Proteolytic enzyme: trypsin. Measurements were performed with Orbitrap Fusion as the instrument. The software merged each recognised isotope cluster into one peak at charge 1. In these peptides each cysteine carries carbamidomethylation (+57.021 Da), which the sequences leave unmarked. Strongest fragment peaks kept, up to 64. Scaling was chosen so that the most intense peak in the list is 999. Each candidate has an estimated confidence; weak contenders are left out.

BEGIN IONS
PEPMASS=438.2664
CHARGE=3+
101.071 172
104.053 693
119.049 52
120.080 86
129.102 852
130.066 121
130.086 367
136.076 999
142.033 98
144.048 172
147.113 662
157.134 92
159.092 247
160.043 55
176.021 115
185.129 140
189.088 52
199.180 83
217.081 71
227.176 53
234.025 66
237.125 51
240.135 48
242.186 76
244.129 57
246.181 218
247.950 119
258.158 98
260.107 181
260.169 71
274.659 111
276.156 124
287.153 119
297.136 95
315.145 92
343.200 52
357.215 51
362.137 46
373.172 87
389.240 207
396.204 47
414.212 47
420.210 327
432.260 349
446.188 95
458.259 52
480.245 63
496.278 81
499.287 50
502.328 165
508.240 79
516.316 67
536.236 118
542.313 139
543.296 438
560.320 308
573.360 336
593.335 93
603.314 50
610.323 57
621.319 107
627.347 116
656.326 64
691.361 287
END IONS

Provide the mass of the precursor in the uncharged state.
Neutral mass: 1311.777 Da; formula: (m/z − 1.00728) × 3.

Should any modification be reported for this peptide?
Nope.

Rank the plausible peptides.
KLQEQLALLEK, 99%

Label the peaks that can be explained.
147.113,y1+
276.156,y2+
389.240,y3+
502.328,y4+
573.360,y5+
242.186,b2+
499.287,b4+
627.347,b5+
129.102,y1-H2O+
130.086,y1-NH3+
130.066,y2-NH3++
610.323,b5-NH3+
432.260,p-H2O+++
101.071,imm. Q

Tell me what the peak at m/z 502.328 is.
m/z 502.328 is assigned as y4+, that is, the last 4 residues (LLEK), charge 1+.

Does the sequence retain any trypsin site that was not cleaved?
The number of missed sites is 1: after K1.